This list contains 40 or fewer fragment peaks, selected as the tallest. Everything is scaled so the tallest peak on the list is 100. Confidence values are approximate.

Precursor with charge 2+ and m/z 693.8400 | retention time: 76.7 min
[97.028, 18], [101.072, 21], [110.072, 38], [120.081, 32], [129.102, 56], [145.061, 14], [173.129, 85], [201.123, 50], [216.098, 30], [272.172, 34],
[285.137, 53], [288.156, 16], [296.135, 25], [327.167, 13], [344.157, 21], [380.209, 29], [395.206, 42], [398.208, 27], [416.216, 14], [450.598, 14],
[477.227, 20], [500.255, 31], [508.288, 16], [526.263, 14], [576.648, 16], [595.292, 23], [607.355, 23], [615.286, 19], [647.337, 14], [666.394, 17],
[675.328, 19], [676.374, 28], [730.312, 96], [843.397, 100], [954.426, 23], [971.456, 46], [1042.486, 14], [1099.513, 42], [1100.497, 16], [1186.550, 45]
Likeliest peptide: SLSGAQIDDNNPR (confidence 90%)
Modifications: none
Formula: C55H91N19O23
Error: +8.6 ppm
Share of listed intensity explained: 62%
Bonds covered: 9 of 12
Stretches of unproven order: S1-L2, P12-R13
Peak identities:
| m/z | ion |
|---|---|
| 272.17 | y2 |
| 500.26 | y4 |
| 615.29 | y5 |
| 730.31 | y6 |
| 843.40 | y7 |
| 971.46 | y8 |
| 1042.49 | y9 |
| 1099.51 | y10 |
| 1186.55 | y11 |
| 201.12 | b2 |
| 288.16 | b3 |
| 416.22 | b5 |
| 954.43 | y8-NH3 |
| 477.23 | y8-H2O++ |
| 327.17 | b4-H2O |
| 398.21 | b5-H2O |
| 526.26 | b6-H2O |
| 173.13 | a2 |
| 145.06 | int. SG |
| 216.10 | int. SGA |
| 344.16 | int. SGAQ |
| 101.07 | immonium Q |

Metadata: The sample was obtained from Homo sapiens. Recorded for this sample: material: glioblastoma cell line cells. Peptides were fragmented with HCD.